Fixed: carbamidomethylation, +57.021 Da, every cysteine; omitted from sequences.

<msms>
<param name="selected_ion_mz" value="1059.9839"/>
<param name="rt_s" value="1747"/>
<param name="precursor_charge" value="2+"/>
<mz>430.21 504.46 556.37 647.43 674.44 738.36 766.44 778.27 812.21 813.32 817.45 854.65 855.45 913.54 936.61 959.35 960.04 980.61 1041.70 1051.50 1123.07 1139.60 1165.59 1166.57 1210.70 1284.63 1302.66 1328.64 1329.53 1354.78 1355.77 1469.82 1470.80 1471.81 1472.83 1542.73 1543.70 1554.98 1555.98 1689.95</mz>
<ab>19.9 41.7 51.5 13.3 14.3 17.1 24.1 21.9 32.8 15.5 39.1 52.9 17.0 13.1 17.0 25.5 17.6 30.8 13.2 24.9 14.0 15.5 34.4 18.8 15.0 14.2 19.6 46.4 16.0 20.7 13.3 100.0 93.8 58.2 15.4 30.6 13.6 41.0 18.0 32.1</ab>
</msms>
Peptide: SINYVDVYNAYGSDQPADK
Confidence in the match: 0.90
Modifications: none
Backbone bonds with an ion: 7 of 18
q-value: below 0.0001
Precursor neutral mass: 2117.953 Da
Order not shown by the fragments: S1-I2, N3-V5, D6-V7, N9-A10, G12-Q15, P16-K19
Matched peaks: 430.21 (y4), 817.45 (y8), 980.61 (y9), 1165.59 (y11), 1328.64 (y12), 1542.73 (y14), 960.04 (y17^2), 1139.60 (b10), 1302.66 (b11), 1689.95 (b15), 674.44 (b6-H2O), 936.61 (b8-H2O), 1284.63 (b11-H2O), 1166.57 (y11+i), 1329.53 (y12+i)

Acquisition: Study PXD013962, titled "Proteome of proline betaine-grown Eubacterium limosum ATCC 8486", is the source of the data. Source species: Eubacterium limosum. Sample conditions: strain: ATCC 8486; material: cells; medium: defined medium with 50 mM proline betaine; treatment: growth substrate proline betaine. enzyme=trypsin. Data were collected on Orbitrap Fusion. Expect fragment mass errors of up to 0.5 m/z.